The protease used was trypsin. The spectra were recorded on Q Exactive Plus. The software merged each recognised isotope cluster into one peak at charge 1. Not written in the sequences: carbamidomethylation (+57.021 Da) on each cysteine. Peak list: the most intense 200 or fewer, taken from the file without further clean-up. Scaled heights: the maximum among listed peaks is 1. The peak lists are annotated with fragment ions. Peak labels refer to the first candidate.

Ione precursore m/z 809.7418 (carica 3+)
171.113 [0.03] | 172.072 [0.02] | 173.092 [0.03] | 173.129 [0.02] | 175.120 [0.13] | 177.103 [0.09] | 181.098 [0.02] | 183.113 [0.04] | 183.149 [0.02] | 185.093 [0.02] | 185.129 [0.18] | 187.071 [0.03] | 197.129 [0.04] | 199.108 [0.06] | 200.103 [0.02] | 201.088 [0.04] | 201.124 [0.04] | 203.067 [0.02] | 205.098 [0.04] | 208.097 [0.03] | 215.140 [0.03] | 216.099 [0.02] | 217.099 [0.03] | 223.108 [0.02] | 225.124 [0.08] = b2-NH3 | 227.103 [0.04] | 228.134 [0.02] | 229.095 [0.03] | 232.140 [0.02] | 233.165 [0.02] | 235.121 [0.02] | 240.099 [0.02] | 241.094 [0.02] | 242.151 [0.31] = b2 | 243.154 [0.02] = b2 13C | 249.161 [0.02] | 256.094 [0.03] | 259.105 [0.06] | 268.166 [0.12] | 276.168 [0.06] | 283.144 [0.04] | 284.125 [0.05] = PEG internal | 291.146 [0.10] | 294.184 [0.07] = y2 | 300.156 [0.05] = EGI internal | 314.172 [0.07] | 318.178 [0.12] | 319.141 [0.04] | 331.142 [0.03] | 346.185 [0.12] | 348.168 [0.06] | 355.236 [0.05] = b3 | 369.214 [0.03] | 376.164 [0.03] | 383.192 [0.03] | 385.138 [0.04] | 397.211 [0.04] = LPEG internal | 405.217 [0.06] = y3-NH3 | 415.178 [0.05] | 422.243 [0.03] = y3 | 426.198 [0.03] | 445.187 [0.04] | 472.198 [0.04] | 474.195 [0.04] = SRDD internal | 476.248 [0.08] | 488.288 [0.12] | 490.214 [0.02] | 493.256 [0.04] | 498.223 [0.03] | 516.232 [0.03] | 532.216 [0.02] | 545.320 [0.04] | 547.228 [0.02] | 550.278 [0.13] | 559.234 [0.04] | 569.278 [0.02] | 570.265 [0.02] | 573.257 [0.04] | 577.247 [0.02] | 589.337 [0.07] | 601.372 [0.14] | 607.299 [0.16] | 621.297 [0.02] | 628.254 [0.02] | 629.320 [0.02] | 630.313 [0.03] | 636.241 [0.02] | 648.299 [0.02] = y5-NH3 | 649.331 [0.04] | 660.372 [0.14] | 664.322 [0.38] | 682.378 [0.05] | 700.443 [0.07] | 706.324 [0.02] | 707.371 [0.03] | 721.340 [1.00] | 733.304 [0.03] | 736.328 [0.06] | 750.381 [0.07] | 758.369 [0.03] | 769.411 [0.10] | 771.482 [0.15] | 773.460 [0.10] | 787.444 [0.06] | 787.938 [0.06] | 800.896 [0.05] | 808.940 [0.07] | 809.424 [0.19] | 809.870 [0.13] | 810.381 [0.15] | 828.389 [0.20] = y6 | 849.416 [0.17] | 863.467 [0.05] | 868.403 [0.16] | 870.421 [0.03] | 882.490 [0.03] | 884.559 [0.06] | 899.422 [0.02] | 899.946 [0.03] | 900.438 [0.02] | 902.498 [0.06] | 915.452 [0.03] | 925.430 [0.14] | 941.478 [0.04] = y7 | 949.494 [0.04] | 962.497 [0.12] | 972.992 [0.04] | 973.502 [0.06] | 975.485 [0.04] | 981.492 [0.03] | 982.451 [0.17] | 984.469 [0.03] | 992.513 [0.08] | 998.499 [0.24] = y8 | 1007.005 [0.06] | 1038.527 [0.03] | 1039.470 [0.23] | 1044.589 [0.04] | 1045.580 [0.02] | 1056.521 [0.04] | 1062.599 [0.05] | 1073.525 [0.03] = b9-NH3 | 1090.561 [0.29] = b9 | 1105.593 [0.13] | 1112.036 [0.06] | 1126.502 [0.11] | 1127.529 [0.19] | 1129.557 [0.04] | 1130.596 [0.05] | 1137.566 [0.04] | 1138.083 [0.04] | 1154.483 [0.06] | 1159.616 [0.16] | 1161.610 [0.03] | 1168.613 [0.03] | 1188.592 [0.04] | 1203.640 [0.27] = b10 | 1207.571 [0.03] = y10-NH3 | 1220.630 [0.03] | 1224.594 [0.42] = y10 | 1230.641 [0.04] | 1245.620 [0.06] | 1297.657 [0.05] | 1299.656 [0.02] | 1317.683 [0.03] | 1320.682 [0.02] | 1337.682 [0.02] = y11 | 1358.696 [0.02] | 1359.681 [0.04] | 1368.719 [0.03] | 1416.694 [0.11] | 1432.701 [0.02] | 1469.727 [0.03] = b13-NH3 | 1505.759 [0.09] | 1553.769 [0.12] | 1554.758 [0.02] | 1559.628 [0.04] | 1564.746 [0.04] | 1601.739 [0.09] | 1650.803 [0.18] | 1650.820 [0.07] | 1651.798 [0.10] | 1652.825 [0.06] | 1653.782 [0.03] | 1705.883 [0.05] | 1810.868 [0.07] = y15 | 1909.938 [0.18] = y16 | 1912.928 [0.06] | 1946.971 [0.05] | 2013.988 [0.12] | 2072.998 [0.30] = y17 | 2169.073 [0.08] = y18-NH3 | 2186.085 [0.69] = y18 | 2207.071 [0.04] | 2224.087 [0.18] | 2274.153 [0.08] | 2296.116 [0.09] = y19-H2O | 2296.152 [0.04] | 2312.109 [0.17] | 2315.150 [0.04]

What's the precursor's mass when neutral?
2426.204 Da, found by subtracting 1.00728 from the m/z and multiplying the difference by 3.

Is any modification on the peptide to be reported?
The answer is no.

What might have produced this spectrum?
- IQLYVSRDDLPEGIYNEQFK - 0.99

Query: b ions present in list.
b2, b3, b9 and b10.